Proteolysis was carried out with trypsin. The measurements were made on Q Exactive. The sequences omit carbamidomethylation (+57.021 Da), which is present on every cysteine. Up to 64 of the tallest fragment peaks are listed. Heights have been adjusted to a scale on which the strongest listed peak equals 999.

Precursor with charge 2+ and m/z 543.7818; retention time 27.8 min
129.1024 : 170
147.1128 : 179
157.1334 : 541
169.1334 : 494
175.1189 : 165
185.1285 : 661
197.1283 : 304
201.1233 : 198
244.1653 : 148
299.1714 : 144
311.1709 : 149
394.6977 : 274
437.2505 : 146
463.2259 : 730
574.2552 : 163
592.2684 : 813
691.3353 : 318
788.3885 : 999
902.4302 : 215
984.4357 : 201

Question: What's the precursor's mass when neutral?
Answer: Neutral mass: 1085.549 Da; formula: (m/z − 1.00728) × 2.

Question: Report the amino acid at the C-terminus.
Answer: That is arginine (R).

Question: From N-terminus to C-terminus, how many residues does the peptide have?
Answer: The peptide is 11 residues long.

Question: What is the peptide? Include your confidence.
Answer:
1. IANPVEGSSGR - very high, 99%

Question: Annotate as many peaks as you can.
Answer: y8 788.3885 | y6 592.2684 | y5 463.2259 | b2 185.1285 | a2 157.1334 | internal-PV-CO 169.1334 | y7 691.3353 | internal-PV 197.1283 | y8++ 394.6977 | y9 902.4302 | y1 175.1189 | y6-H2O 574.2552 | internal-NPV 311.1709 | b3 299.1714